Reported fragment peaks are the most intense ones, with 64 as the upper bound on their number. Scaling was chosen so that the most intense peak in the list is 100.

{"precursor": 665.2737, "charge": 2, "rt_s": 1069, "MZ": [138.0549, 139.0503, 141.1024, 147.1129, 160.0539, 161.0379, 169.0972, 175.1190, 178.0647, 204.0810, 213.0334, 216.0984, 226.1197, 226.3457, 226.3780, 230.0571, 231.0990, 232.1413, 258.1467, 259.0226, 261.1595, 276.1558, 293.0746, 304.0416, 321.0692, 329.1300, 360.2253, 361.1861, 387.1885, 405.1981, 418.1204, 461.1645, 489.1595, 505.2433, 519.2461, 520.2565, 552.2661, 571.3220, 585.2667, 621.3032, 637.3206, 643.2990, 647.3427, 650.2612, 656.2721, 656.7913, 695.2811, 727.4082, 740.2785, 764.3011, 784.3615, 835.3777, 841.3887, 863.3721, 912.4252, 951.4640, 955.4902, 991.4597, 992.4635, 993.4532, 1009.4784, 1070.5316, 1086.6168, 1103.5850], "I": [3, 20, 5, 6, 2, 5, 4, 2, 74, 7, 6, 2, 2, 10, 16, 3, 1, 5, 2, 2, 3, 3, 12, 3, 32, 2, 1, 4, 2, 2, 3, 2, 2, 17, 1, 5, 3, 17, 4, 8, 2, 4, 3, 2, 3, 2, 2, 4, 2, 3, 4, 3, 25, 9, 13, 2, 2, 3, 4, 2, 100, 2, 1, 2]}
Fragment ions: {"141.1024": "internal PA-CO", "147.1129": "y1", "169.0972": "internal PA", "226.1197": "internal PAG", "293.0746": "a2", "321.0692": "b2", "329.1300": "internal C[Carbamidomethyl]PA", "360.2253": "y3", "418.1204": "b3", "461.1645": "a4", "489.1595": "b4", "505.2433": "y9(2+)", "520.2565": "y4", "621.3032": "y5", "650.2612": "internal PAGYTC[Carbamidomethyl]", "656.2721": "parent-H2O(2+)", "784.3615": "y6", "841.3887": "y7", "912.4252": "y8", "991.4597": "y9-H2O", "992.4635": "y9-H2O 13C", "1009.4784": "y9"}
Sequences that fit:
- C[Carbamidomethyl]C[Carbamidomethyl]PAGYTC[Carbamidomethyl]NVK	99%
Modified residues: carbamidomethylation on C1, carbamidomethylation on C2 and carbamidomethylation on C8
Formula: C53H84N16O18S3
Theoretical neutral mass: 1328.5312 Da
Mass error: +1.3 ppm
Matched intensity: 50%
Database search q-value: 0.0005
From protein: Progranulin (GRN, P28799)
Location: 481-491
Specificity: one end was not made by the enzyme
Order taken from the database: N9-V10

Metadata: Sample organism: Homo sapiens. Conditions of this sample: strain: MCF7; material: cells; extract: pan-14-3-3 immunoprecipitation. The protease here was trypsin. Acquired on Orbitrap Exploris 480 with HCD.